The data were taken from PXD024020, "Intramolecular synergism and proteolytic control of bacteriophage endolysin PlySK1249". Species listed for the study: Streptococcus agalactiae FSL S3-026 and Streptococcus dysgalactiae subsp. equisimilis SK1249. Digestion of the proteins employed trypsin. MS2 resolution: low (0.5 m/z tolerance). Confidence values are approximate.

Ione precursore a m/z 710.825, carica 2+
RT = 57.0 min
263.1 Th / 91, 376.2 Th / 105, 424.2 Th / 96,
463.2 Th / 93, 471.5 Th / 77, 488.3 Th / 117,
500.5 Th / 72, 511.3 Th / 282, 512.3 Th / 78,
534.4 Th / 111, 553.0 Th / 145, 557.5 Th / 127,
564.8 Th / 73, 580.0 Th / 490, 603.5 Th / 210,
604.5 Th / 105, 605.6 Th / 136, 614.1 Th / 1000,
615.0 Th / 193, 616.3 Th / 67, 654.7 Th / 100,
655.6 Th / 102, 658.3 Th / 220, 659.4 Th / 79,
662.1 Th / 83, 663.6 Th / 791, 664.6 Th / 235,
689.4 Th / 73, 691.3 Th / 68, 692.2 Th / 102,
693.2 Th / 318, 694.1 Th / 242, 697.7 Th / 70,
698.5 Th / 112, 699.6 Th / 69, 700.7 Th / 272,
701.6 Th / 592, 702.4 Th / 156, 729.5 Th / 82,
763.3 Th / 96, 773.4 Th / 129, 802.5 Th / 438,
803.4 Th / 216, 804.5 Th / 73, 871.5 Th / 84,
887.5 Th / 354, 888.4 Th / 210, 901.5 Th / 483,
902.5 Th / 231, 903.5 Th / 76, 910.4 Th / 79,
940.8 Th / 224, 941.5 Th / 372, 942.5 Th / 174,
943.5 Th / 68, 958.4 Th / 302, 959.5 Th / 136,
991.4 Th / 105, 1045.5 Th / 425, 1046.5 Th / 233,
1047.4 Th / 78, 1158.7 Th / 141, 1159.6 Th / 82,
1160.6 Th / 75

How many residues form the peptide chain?
12 amino acid residues.

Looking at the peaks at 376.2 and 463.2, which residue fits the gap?
The match is serine (S): gap 87.0, residue mass 87.0.

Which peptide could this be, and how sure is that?
FDLSANDFSYNK (99%)

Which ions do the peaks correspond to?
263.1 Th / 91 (b2), 376.2 Th / 105 (b3), 424.2 Th / 96 (y3),
463.2 Th / 93 (b4), 471.5 Th / 77 (n/a), 488.3 Th / 117 (n/a),
500.5 Th / 72 (n/a), 511.3 Th / 282 (y4), 512.3 Th / 78 (y4 isotope),
534.4 Th / 111 (b5), 553.0 Th / 145 (n/a), 557.5 Th / 127 (n/a),
564.8 Th / 73 (n/a), 580.0 Th / 490 (y10++), 603.5 Th / 210 (n/a),
604.5 Th / 105 (n/a), 605.6 Th / 136 (n/a), 614.1 Th / 1000 (n/a),
615.0 Th / 193 (n/a), 616.3 Th / 67 (n/a), 654.7 Th / 100 (n/a),
655.6 Th / 102 (n/a), 658.3 Th / 220 (y5), 659.4 Th / 79 (y5 isotope),
662.1 Th / 83 (n/a), 663.6 Th / 791 (n/a), 664.6 Th / 235 (n/a),
689.4 Th / 73 (n/a), 691.3 Th / 68 (n/a), 692.2 Th / 102 (n/a),
693.2 Th / 318 (n/a), 694.1 Th / 242 (n/a), 697.7 Th / 70 (n/a),
698.5 Th / 112 (n/a), 699.6 Th / 69 (n/a), 700.7 Th / 272 (n/a),
701.6 Th / 592 (precursor-H2O++), 702.4 Th / 156 (n/a), 729.5 Th / 82 (n/a),
763.3 Th / 96 (b7), 773.4 Th / 129 (y6), 802.5 Th / 438 (n/a),
803.4 Th / 216 (n/a), 804.5 Th / 73 (n/a), 871.5 Th / 84 (n/a),
887.5 Th / 354 (y7), 888.4 Th / 210 (y7 isotope), 901.5 Th / 483 (n/a),
902.5 Th / 231 (n/a), 903.5 Th / 76 (n/a), 910.4 Th / 79 (b8),
940.8 Th / 224 (n/a), 941.5 Th / 372 (n/a), 942.5 Th / 174 (n/a),
943.5 Th / 68 (n/a), 958.4 Th / 302 (y8), 959.5 Th / 136 (y8 isotope),
991.4 Th / 105 (n/a), 1045.5 Th / 425 (y9), 1046.5 Th / 233 (y9 isotope),
1047.4 Th / 78 (n/a), 1158.7 Th / 141 (y10), 1159.6 Th / 82 (y10 isotope),
1160.6 Th / 75 (n/a)

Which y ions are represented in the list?
y3, y4, y5, y6, y7, y8, y9 and y10.

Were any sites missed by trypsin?
Missed cleavages: none.

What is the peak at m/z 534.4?
The peak at m/z 534.4 belongs to b5, i.e. the first 5 residues (FDLSA), charge 1+.

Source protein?
Amino acid ABC transporter substrate-binding protein (QP229_06915, A0AAW6XZ85, Streptococcus agalactiae), residues 87 to 98 (not unique: other genes encoding it, 1).